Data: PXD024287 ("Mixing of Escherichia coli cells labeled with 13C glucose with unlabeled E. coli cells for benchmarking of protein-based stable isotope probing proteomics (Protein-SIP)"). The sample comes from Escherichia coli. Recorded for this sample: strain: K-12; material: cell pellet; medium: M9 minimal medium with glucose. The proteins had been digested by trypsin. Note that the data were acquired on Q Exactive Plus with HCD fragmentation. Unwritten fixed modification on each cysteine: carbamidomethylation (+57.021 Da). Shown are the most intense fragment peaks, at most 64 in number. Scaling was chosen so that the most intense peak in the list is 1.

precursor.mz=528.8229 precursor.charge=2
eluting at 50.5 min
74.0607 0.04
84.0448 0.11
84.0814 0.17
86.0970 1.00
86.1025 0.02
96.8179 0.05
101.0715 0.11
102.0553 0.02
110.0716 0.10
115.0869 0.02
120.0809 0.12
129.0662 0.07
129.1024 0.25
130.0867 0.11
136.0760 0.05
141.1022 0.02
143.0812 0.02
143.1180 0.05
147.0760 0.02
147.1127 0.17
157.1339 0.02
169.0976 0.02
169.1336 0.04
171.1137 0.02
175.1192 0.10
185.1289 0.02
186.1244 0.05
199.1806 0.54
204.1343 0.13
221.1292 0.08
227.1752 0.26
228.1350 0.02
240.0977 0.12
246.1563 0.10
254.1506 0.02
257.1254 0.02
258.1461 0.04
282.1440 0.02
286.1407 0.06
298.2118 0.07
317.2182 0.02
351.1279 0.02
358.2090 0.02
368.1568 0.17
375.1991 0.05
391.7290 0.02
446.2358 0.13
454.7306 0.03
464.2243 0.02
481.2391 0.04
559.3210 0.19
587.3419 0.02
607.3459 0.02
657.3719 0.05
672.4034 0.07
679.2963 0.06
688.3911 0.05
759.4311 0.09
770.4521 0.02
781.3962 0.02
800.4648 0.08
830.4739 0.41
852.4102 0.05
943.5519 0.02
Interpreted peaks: 147.1127 is y1 +K, 587.3419 is y5, 688.3911 is y6 +T, 759.4311 is y7 +A, 830.4739 is y8 +A, 943.5519 is y9 +L, 227.1752 is b2 +IL, 298.2118 is b3 +A, 129.1024 is y1-18, 130.0867 is y1-17, 199.1806 is a2, 115.0869 is int(AA-28), 143.0812 is int(AA), 157.1339 is int(LA-28), 185.1289 is int(LA), 257.1254 is int(QQ), 74.0607 is imm T, 84.0448 is imm Q-17, 84.0814 is imm K-17, 86.0970 is imm L/I, 101.0715 is imm Q
Top hit: ILAATQQALK (0.99)
Formula: C47H85N13O14
Monoisotopic mass: 1055.6339 Da
Error: -2.5 ppm
Bonds covered: 6 of 9
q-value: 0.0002
Protein match: Protein YhgF (yhgF, P46837)
Measured neutral mass: 1055.631 Da
Order taken from the database: Q6-L9
Probably co-isolated: EQQLLAEAR/2 at m/z 529.29, with 175.1192 is y1, 246.1563 is y2, 375.1991 is y3, 446.2358 is y4, 559.3210 is y5, 672.4034 is y6, 800.4648 is y7